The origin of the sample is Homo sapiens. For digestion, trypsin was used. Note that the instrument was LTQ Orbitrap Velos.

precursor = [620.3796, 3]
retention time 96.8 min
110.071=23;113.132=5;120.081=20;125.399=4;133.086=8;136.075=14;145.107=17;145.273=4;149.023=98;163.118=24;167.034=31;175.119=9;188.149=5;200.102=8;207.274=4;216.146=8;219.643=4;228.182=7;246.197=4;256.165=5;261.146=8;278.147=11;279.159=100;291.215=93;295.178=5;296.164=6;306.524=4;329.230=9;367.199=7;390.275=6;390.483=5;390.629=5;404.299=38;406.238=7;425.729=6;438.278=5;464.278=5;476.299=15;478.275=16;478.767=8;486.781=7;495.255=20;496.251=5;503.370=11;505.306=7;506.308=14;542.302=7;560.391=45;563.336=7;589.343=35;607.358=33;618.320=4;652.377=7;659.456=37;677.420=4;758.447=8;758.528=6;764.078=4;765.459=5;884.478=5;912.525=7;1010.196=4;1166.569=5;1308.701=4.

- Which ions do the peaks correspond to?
  F immonium 120.081, int(VVG) 256.165, y1 291.215, int(PPTA) 367.199, y2 404.299, int(PPTAQ) 495.255, y3 503.370, b3 506.308, y4 560.391, b4-H2O 589.343, b4 607.358, y5 659.456, y12(2+) 677.420, y6 758.528

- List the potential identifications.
  (itraq4)-FTITPPTAQVVGVLK(itraq4) (99%)

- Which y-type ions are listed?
  y1, y2, y3, y4, y5, y6 and y12.

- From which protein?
  F-actin-capping protein subunit alpha-1 (CAPZA1, P52907), residues 179 to 193.

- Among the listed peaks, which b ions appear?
  b3 and b4.